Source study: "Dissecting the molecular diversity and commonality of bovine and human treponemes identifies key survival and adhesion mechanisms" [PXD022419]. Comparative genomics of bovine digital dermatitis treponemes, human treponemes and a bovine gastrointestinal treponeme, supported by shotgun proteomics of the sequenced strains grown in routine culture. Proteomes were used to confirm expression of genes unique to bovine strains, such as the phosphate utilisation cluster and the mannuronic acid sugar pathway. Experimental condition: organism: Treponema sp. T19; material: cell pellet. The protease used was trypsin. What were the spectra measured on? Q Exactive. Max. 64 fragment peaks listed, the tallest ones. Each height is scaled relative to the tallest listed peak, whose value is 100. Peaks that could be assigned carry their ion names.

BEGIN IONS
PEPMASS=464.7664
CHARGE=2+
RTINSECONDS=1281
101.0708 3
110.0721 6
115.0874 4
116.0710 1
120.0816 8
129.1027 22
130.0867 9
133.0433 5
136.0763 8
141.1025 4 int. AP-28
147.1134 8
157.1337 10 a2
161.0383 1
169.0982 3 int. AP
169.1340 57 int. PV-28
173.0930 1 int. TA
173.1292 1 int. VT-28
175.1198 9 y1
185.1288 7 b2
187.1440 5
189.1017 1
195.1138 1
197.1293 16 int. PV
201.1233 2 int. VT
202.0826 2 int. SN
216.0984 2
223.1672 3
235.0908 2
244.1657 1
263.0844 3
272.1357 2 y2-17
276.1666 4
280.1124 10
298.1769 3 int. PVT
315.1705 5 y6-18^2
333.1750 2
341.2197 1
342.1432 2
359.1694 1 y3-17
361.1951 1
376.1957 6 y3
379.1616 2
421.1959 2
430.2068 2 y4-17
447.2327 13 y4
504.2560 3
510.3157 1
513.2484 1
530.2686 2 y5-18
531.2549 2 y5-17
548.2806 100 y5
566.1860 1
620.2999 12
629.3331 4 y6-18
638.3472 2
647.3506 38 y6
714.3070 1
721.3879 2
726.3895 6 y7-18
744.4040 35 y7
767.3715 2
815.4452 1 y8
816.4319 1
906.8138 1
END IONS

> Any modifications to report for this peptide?
None.

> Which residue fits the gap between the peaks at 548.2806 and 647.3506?
The gap is 99.0700, which matches valine (V), residue mass 99.0684.

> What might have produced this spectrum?
1. IAPVTASNR | 99%

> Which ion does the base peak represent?
You are looking at y5 at m/z 548.2806, which corresponds to the last 5 residues (TASNR), charge 1+.

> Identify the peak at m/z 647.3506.
m/z 647.3506 is due to y6, that is, the last 6 residues (VTASNR), charge 1+.

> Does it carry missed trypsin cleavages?
Count: 0.

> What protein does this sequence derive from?
Cell division protein FtsA (ftsA, A0AA87NKH5, Treponema medium), residues 312 to 320.